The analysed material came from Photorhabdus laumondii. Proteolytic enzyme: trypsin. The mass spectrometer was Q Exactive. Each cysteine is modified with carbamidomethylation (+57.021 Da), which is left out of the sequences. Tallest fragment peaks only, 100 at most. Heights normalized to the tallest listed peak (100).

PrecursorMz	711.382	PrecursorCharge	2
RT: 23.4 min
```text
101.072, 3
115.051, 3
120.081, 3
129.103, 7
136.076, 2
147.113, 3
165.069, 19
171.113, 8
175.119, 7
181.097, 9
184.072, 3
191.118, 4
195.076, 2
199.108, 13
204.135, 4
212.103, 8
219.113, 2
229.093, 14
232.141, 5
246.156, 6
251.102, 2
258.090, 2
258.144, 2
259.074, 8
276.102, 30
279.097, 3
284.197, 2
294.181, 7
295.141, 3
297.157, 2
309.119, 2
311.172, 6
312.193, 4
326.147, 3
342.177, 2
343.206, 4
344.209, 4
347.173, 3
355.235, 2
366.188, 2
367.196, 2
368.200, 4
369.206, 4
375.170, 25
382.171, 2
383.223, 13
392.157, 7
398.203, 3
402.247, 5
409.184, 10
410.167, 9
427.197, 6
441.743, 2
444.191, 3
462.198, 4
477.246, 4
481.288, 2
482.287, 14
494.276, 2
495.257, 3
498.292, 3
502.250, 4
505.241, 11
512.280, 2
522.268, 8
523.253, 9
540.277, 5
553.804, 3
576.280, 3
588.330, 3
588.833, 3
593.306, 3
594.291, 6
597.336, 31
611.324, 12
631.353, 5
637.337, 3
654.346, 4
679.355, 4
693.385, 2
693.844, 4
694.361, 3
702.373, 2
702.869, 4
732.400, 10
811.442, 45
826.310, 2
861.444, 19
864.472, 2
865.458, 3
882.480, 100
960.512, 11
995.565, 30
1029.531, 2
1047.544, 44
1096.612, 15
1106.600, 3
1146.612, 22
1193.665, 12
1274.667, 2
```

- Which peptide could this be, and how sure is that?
  GGNPTIAVTEVHAR - 99%

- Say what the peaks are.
  b2 (115.051) | int(AV) (171.113) | y1 (175.119) | int(PT-H2O) (181.097) | int(PT) (199.108) | int(NP) (212.103) | b3 (229.093) | y2 (246.156) | int(IAV) (284.197) | int(PTI-H2O) (294.181) | b4-NH3 (309.119) | int(PTI) (312.193) | b4 (326.147) | y3-NH3 (366.188) | b5-H2O (409.184) | b5-NH3 (410.167) | b5 (427.197) | y8²⁺ (441.743) | y4 (482.287) | y9²⁺ (498.292) | a6 (512.280) | b6-H2O (522.268) | b6-NH3 (523.253) | b6 (540.277) | y11-H2O²⁺ (588.330) | y11-H2O²⁺ isotope (588.833) | b7-H2O (593.306) | b7-NH3 (594.291) | y11²⁺ (597.336) | y6-H2O (694.361) | prec-H2O²⁺ (702.373) | prec-NH3²⁺ (702.869) | y8-H2O (864.472) | y8-NH3 (865.458) | y8 (882.480) | y9 (995.565) | y10 (1096.612) | y11 (1193.665)
Another precursor seems to contribute: M(+15.99)QVSVETTQGLGR (2+, m/z 711.36): y2 (232.141) | b2 (276.102) | b3 (375.170) | y4 (402.247) | b4 (462.198) | y6 (631.353) | y7 (732.400) | y8 (861.444) | y9 (960.512) | y10 (1047.544) | y11 (1146.612) | y12 (1274.667)